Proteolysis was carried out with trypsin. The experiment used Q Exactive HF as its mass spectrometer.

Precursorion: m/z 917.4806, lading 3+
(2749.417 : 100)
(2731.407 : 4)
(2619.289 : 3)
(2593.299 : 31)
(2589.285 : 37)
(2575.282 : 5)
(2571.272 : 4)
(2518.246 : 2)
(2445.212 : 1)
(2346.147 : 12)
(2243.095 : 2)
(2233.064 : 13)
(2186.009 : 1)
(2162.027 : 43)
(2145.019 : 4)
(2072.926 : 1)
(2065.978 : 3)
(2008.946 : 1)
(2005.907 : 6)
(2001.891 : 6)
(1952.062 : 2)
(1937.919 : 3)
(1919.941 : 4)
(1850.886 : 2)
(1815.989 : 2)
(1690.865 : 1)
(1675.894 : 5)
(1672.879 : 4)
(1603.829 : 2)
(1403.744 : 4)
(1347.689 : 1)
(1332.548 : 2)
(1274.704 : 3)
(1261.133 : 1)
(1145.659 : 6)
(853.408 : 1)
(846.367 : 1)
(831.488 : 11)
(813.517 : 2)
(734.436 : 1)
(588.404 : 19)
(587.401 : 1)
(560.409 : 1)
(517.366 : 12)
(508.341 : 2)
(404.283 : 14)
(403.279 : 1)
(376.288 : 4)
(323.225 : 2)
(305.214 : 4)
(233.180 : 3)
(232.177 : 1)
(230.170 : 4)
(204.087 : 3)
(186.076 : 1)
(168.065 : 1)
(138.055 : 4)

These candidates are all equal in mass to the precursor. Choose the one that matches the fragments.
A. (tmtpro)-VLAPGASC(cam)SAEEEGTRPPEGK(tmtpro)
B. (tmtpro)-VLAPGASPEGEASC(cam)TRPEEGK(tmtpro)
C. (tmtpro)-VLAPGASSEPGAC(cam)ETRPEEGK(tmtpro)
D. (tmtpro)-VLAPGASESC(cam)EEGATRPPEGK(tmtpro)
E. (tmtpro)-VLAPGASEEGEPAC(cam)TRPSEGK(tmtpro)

The answer is A. How many b and y ions does each candidate match? 19 for A, 10 for B, 10 for C, 13 for D and 10 for E.

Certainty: 99%
Identified fragments:
305.214	intact tag
376.288	a1
404.283	b1
508.341	y2
517.366	b2
560.409	a3
588.404	b3
734.436	y4
813.517	b6
831.488	y5
1145.659	y8
1274.704	y9
1347.689	b11
1403.744	y10
1603.829	y12
1690.865	y13
1850.886	y14
1919.941	b16
1937.919	y15
2008.946	y16
2065.978	y17
2145.019	y18-18
2243.095	b19